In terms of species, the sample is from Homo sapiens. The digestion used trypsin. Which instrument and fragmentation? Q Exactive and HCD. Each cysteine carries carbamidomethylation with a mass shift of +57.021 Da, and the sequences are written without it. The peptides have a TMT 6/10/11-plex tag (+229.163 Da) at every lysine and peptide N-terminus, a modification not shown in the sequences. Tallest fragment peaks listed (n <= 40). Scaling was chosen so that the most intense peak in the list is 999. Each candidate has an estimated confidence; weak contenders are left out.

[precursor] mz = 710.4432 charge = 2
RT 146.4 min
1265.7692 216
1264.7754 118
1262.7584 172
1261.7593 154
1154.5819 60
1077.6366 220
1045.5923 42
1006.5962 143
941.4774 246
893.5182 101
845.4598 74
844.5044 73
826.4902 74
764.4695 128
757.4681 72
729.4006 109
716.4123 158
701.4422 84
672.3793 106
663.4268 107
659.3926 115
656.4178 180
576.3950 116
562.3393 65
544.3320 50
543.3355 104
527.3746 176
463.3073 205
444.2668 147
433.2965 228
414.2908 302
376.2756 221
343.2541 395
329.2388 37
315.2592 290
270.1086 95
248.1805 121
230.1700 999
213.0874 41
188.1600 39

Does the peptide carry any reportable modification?
No modifications to list.

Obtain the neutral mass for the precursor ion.
The neutral mass is 1418.872 Da, from (m/z − 1.00728) × 2.

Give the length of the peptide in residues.
Length: 9 residues.

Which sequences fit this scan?
IALETSLSK
Probability correct: 0.99

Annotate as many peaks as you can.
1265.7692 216 none
1264.7754 118 none
1262.7584 172 none
1261.7593 154 none
1154.5819 60 none
1077.6366 220 y8
1045.5923 42 none
1006.5962 143 y7
941.4774 246 none
893.5182 101 y6
845.4598 74 none
844.5044 73 b6
826.4902 74 b6-H2O
764.4695 128 y5
757.4681 72 b5
729.4006 109 none
716.4123 158 none
701.4422 84 parent-H2O^2
672.3793 106 none
663.4268 107 y4
659.3926 115 none
656.4178 180 b4
576.3950 116 y3
562.3393 65 none
544.3320 50 none
543.3355 104 none
527.3746 176 b3
463.3073 205 y2
444.2668 147 none
433.2965 228 none
414.2908 302 b2
376.2756 221 y1
343.2541 395 b1
329.2388 37 none
315.2592 290 a1
270.1086 95 none
248.1805 121 none
230.1700 999 cleaved tag
213.0874 41 none
188.1600 39 none